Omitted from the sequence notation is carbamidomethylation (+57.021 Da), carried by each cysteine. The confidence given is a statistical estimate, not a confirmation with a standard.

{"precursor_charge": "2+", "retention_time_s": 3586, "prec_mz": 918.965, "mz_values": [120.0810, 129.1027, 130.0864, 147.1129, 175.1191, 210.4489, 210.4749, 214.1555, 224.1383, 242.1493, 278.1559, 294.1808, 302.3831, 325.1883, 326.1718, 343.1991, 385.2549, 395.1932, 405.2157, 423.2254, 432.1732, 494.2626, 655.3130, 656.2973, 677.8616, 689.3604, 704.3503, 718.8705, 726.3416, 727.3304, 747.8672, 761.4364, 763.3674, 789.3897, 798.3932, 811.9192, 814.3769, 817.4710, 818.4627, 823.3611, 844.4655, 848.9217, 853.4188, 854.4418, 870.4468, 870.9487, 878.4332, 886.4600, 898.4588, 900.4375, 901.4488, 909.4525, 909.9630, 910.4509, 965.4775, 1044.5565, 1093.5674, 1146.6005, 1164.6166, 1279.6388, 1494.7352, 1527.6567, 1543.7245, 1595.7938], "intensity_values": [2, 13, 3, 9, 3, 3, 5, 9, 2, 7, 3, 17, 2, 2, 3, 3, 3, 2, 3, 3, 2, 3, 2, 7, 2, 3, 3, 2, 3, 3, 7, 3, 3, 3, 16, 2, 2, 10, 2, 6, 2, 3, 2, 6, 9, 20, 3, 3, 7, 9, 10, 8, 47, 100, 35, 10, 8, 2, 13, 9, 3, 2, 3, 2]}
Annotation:
ion	m/z
immonium F	120.0810
y1-H2O	129.1027
y1-NH3	130.0864
y1	147.1129
a2	214.1555
b2-H2O	224.1383
b2	242.1493
y2	294.1808
b3-H2O	325.1883
b3-NH3	326.1718
b3	343.1991
y3-H2O	405.2157
y3	423.2254
internal TSQD	432.1732
y4	494.2626
b6-H2O	655.3130
b6-NH3	656.2973
y12^2	704.3503
b7-H2O	726.3416
b7-NH3	727.3304
y13^2	747.8672
b14-H2O^2	763.3674
y14-H2O^2	789.3897
y14^2	798.3932
b8-H2O	854.4418
precursor-H2O^2	909.9630
precursor-NH3^2	910.4509
y8	965.4775
y9	1093.5674
y10-H2O	1146.6005
y10	1164.6166
y11	1279.6388
y13	1494.7352
b14	1543.7245
y14	1595.7938
What it could be: {"QLTSQDAKPTCLAEFK": 0.99}
Calculated monoisotopic mass: 1835.9087 Da
Matched intensity: 71%
Source protein: Protein-tyrosine kinase 2-beta (PTK2B, Q14289)
Species: Homo sapiens
Neutral mass: 1835.915 Da

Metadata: The sample material stems from Homo sapiens. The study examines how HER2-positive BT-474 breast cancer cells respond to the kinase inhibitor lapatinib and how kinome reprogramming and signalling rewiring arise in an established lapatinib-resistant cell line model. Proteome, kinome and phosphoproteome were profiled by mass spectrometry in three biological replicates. Recorded for this sample: material: cultured breast cancer cells. The proteins had been digested by trypsin. Precursor fragmentation: HCD.